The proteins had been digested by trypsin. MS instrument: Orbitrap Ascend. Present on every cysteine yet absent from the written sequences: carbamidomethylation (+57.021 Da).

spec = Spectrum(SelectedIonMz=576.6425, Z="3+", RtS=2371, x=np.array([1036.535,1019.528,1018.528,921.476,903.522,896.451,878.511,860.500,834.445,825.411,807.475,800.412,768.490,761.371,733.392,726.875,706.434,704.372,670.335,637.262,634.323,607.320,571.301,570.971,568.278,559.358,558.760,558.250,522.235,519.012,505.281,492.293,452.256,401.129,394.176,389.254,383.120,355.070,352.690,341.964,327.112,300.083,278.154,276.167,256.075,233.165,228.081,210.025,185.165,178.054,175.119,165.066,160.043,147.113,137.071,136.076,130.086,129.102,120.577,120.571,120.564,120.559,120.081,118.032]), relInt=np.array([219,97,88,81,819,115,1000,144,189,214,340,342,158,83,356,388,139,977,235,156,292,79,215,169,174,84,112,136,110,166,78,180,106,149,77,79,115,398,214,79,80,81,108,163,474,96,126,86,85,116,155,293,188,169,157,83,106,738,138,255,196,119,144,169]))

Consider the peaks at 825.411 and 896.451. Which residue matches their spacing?
Subtraction gives 71.040, which matches the residue mass of alanine (A) (71.037).

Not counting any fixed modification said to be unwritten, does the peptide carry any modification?
Modifications to report: none.

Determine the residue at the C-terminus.
Arginine, written R.

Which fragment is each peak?
704.372 is y6, 726.875 is y13++, 800.412 is y14++, 670.335 is y12++, 571.301 is precursor-NH3+++ isotope, 352.690 is y6++, 825.411 is b7, 492.293 is y4, 570.971 is precursor-NH3+++, 276.167 is b2, 175.119 is y1, 120.081 is immonium F, 896.451 is b8, 452.256 is y8++, 1019.528 is y9 isotope, 1018.528 is y9, 136.076 is immonium Y, 607.320 is y5, 389.254 is b3

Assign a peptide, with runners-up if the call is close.
KFISAYDAKPDFVAR [0.99]

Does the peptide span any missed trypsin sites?
The number of missed sites is 1: after K1.

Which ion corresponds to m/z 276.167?
You are looking at b2 at m/z 276.167, which corresponds to the first 2 residues (KF), charge 1+.

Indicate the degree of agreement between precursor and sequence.
Using the theoretical m/z of 576.6420, one obtains an error of +0.8 ppm.